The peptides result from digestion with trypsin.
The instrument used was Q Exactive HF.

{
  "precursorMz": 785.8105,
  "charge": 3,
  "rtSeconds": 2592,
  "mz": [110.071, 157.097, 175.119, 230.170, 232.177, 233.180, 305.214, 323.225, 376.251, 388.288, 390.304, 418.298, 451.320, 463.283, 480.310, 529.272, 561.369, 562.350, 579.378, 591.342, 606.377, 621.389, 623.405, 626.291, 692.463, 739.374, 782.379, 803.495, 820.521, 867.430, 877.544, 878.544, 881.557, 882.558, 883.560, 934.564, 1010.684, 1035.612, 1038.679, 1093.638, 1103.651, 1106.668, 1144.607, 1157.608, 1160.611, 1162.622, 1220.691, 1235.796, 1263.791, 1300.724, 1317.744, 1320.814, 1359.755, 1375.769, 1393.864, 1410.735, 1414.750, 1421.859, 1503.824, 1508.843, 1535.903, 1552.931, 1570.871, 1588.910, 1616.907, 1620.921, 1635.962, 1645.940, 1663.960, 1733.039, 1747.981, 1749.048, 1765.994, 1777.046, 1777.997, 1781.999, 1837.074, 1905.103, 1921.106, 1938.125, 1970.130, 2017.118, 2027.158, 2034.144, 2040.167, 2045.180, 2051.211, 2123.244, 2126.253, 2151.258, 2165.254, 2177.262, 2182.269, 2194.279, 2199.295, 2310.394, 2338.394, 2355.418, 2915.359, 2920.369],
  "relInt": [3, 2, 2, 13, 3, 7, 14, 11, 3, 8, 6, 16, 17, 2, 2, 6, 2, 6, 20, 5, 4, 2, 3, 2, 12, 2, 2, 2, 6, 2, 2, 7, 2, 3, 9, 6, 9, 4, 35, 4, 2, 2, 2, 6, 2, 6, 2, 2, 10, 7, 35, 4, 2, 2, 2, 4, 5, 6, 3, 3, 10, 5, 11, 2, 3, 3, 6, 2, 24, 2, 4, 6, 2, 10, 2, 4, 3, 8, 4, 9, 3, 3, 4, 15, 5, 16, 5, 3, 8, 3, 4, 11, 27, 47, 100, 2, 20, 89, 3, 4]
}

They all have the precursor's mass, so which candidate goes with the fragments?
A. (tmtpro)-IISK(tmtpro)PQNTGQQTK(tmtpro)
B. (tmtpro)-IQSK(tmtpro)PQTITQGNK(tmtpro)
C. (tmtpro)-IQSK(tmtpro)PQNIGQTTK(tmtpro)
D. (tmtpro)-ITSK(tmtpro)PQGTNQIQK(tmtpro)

Candidate D.

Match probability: 99%
Fragment assignments: {"305.214": "whole tag", "390.304": "a1", "418.298": "b1", "451.320": "y1", "561.369": "y2-H2O", "562.350": "y2-NH3", "579.378": "y2", "606.377": "b3", "621.389": "TSK(tmtpro) internal", "626.291": "PQGTNQ internal", "692.463": "y3", "803.495": "y4-NH3", "820.521": "y4", "934.564": "y5", "1010.684": "a4", "1035.612": "y6", "1038.679": "b4", "1220.691": "y8", "1235.796": "a6", "1263.791": "b6", "1300.724": "y9-NH3", "1317.744": "y9", "1320.814": "b7", "1393.864": "a8", "1421.859": "b8", "1535.903": "b9", "1635.962": "a10", "1645.940": "b10-H2O", "1663.960": "b10", "1749.048": "a11", "1777.046": "b11", "1837.074": "y11", "1905.103": "b12", "1921.106": "y12-NH3", "1938.125": "y12", "2355.418": "precursor"}